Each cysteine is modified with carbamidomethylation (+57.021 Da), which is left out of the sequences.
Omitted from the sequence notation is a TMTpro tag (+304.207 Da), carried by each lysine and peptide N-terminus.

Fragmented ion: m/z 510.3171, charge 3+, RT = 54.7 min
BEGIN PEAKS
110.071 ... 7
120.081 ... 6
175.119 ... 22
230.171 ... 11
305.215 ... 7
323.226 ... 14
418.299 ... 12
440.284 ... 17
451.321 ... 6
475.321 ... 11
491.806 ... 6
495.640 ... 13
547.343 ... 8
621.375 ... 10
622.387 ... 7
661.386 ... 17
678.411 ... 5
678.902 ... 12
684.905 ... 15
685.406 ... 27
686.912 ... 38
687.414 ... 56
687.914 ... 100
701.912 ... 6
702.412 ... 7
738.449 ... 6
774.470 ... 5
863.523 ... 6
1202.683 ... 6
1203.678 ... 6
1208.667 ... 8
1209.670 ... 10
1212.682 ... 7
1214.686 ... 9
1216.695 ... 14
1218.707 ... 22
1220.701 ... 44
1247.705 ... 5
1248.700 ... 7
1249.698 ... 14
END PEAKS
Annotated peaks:
120.081 → imm(F)
175.119 → y1
305.215 → tag ion
418.299 → b1
491.806 → y5++
547.343 → b2
621.375 → b5++
ID: LEDKFLR
Conf.: likely
Competing matches: IEDKFLR, unlikely
These differ only by I and L, which have the same mass.

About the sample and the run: Origin (species): Mus musculus. Proteolysis: trypsin. Measured on Orbitrap Fusion Lumos (HCD).